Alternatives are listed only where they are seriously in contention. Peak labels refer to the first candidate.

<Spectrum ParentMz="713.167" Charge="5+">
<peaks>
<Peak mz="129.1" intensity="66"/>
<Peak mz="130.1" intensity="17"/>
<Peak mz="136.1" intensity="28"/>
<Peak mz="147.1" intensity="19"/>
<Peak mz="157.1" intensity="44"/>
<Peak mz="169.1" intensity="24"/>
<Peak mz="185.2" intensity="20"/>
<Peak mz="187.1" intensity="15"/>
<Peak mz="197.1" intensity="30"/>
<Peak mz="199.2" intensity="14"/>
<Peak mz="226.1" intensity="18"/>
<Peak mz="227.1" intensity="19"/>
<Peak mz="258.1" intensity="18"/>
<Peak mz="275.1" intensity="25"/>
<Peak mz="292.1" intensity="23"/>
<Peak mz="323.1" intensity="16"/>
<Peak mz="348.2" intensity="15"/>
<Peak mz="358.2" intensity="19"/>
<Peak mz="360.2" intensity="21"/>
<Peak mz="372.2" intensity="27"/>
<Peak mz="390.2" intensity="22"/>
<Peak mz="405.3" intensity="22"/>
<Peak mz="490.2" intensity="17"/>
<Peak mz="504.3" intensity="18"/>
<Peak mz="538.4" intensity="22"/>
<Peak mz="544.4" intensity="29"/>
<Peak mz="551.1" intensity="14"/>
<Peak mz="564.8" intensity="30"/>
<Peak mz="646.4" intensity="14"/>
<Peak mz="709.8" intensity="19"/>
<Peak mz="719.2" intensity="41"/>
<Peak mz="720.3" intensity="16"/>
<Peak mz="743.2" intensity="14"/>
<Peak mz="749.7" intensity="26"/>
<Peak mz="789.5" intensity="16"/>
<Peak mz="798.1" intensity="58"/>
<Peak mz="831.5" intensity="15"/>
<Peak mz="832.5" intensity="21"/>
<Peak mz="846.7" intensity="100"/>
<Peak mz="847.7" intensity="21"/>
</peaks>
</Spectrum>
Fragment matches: 846.7 y16++ | 129.1 y1-H2O | 798.1 y15++ | 136.1 Y immonium | 372.2 b7++ or y3-H2O | 275.1 y2 | 390.2 y3 | 360.2 a4 | 147.1 y1 | 709.8 prec-H2O^5 | 258.1 y2-NH3 | 743.2 b7
Possible peptides:
1. ATKSPEEGAETPVYLALLPPGAEGPHGQFVQDKK 60%
2. anything else 40%

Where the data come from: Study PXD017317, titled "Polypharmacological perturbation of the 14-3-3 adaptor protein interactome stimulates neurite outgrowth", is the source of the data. Sample origin: Rattus norvegicus. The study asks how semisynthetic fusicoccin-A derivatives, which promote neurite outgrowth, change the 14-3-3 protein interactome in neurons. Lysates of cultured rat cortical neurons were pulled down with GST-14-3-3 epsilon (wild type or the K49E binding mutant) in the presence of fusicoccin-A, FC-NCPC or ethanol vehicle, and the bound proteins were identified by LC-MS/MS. The sample: material: cortical neuron lysate; time: 7 days in vitro; extract: GST-14-3-3 epsilon pull-down. The peptides result from digestion with trypsin. Data acquired on Orbitrap Fusion. Low-resolution MS/MS; allow 0.5 m/z on fragment masses.